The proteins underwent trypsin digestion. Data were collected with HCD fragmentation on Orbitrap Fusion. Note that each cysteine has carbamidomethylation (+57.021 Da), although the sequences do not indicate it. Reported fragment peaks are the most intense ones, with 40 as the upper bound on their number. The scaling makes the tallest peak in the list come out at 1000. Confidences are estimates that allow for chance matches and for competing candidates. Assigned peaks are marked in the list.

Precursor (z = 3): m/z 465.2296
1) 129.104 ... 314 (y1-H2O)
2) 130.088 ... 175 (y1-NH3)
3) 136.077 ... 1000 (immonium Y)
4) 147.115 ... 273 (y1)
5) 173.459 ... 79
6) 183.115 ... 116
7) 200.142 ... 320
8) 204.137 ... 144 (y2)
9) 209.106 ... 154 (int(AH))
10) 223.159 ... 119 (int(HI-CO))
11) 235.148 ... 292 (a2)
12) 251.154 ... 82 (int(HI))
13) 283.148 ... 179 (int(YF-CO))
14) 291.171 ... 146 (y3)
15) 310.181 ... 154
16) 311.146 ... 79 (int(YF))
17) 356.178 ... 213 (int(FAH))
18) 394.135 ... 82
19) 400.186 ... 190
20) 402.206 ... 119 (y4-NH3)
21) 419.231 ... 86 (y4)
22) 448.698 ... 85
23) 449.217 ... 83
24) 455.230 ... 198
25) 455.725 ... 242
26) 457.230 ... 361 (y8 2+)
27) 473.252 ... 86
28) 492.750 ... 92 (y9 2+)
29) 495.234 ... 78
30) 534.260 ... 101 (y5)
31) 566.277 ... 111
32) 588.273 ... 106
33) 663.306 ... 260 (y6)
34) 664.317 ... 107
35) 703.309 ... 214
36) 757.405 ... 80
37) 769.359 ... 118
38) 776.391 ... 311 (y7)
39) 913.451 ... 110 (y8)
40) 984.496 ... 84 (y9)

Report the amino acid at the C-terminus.
Lysine, i.e. K.

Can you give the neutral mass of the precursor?
Taking the proton mass 1.00728 off the m/z and then multiplying by 3 gives 1392.667 Da.

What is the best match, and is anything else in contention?
#1 VYFAHIEDQSGK | 99%

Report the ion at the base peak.
m/z 136.077, ion immonium Y, the immonium ion of tyrosine.

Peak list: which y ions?
y1, y2, y3, y4, y5, y6, y7, y8 and y9.